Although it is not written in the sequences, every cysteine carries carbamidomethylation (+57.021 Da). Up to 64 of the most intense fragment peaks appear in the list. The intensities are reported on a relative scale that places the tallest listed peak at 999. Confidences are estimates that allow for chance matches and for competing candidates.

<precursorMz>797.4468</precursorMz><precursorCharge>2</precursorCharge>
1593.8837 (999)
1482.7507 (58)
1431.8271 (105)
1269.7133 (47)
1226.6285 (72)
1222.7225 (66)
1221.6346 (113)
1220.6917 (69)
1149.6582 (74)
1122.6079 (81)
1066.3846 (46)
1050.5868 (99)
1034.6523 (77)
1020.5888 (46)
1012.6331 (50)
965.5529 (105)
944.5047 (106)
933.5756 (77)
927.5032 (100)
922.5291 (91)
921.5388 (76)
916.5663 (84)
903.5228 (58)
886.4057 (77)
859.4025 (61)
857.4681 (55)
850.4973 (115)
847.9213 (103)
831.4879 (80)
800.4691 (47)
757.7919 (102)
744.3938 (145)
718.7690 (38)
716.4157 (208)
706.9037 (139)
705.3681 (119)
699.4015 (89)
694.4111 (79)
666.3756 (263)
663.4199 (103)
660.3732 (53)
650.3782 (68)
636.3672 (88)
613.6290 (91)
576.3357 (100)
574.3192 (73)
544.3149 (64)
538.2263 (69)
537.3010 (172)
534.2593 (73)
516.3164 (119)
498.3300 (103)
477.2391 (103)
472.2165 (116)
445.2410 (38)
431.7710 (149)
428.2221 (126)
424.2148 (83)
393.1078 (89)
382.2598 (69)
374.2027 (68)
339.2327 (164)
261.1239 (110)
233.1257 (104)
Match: YPIAVEALSLIYNK
Reliability: 99%
Molecular formula: C76H120N16O21
Monoisotopic mass: 1592.8814 Da
Explained intensity: 41%
Backbone bonds with an ion: 10 of 13
Taxon: Escherichia coli
Precursor neutral mass: 1592.879 Da
Peptide ends: one end was not made by the enzyme
Fragment assignments: 1593.88 is parent, 537.30 is y4, 744.39 is b7, 706.90 is y13-H2O^2, 516.32 is a5, 850.50 is y7, 261.12 is b2, 944.50 is b9, 233.13 is a2, 1050.59 is y9, 424.21 is y3, 921.54 is y8, 1149.66 is y10, 1220.69 is y11, 374.20 is b3, 650.38 is y5, 544.31 is b5, 903.52 is y8-H2O, 857.47 is b8, 445.24 is b4

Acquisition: Taxonomy: Mus musculus. Sample details: material: sperm from caudal epididymis; time: 8 weeks old; multiplexed genotypes: Tmem232 knockout and wild type. Digested with trypsin. The instrument used was timsTOF Pro. Peaks come from MaxQuant's processed lists, in which most multiply charged fragments are given as 1+.